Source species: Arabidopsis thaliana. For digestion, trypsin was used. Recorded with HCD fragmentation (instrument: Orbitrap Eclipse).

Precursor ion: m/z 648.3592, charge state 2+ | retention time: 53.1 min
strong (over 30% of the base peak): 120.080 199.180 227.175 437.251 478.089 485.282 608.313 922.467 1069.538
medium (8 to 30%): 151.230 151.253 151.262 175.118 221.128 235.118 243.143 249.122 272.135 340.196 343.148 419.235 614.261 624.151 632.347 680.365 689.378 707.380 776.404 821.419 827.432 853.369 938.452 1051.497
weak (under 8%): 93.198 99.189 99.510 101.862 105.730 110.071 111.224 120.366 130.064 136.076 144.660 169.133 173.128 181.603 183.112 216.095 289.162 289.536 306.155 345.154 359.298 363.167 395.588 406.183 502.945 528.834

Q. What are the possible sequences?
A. IIFTNVGNPHAL (very strong, 99%)

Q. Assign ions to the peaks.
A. 110.071 is H immonium | 120.080 is F immonium | 199.180 is a2 | 216.095 is TN internal | 221.128 is FT-CO internal | 227.175 is b2 | 235.118 is PH internal | 249.122 is FT internal | 306.155 is PHA internal | 340.196 is y3 | 345.154 is FTN-H2O internal | 363.167 is FTN internal | 406.183 is GNPH internal | 419.235 is y4-H2O | 437.251 is y4 | 608.313 is y6 | 707.380 is y7 | 821.419 is y8 | 922.467 is y9 | 1069.538 is y10

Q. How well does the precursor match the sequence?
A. The theoretical value, m/z 648.3590, yields a relative error of +0.4 ppm.

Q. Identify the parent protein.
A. Glutamate--glyoxylate aminotransferase 1 (GGAT1, Q9LR30), residues 40 to 51; number of other genes with the same peptide: 3.

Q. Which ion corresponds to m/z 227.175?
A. At m/z 227.175 the ion is b2, which denotes the first 2 residues (II), charge 1+.

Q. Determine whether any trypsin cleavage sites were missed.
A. No, none.